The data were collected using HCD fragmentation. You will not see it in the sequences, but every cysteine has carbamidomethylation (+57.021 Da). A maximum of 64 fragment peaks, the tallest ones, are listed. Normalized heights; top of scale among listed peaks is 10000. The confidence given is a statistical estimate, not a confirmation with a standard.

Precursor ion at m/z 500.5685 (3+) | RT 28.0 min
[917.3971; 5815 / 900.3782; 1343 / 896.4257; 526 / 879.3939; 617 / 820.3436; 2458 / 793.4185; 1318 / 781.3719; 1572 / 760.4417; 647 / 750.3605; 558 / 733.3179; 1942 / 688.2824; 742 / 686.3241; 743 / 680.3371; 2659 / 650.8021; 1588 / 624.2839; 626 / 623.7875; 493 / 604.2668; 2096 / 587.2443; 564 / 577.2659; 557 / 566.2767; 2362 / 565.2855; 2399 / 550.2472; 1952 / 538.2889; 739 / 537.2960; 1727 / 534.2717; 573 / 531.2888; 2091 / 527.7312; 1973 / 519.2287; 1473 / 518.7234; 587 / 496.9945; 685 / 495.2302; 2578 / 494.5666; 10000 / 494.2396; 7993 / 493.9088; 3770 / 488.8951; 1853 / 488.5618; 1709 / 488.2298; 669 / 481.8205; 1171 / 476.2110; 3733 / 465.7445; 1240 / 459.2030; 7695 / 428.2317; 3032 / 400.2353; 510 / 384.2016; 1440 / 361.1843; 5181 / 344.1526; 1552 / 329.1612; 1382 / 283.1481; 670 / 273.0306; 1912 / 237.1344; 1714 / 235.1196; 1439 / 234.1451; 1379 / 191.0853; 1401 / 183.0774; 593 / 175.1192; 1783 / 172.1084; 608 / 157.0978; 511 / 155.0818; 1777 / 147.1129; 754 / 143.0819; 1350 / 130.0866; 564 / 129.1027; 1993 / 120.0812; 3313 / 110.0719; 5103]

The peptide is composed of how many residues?
13 residues long.

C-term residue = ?
Residue: arginine (R).

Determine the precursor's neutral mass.
Result 1498.684 Da; calc: (m/z − 1.00728) × 3.

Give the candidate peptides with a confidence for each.
QAFVHPSEQDGER (confident)

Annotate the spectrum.
110.0719 [immonium H], 120.0812 [immonium F], 172.1084 [a2], 175.1192 [y1], 183.0774 [b2-NH3], 235.1196 [int HP], 237.1344 [int VH], 283.1481 [b5-H2O++], 329.1612 [b3-H2O], 344.1526 [y3-NH3], 361.1843 [y3], 384.2016 [int FVH], 428.2317 [b4-H2O], 459.2030 [y8++], 476.2110 [y4], 494.5666 [p-H2O+++], 518.7234 [y9-H2O++], 527.7312 [y9++], 565.2855 [b5-H2O], 566.2767 [b5-NH3], 577.2659 [y10++], 587.2443 [y5-NH3], 604.2668 [y5], 650.8021 [y11++], 686.3241 [y12++], 733.3179 [y6], 750.3605 [b7-NH3], 820.3436 [y7], 879.3939 [b8-NH3], 896.4257 [b8], 900.3782 [y8-NH3], 917.3971 [y8]

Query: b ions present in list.
b8.